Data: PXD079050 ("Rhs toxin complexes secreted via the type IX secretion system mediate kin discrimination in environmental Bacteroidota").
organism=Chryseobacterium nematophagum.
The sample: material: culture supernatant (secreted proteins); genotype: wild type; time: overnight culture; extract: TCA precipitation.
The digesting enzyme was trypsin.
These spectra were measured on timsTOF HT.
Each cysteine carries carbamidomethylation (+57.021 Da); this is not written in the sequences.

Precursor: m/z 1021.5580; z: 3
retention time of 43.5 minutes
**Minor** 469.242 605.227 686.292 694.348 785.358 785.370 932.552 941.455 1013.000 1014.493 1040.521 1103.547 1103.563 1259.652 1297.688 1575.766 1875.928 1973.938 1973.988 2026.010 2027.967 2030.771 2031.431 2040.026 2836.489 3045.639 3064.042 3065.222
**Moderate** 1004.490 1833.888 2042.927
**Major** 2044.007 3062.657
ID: ILTSINNAKNINEINISDYPKGNYILK
Estimated probability: 60%
Annotation:
932.552: y8
1259.652: y22-NH3^2
1297.688: y11
2836.489: y25
3062.657: p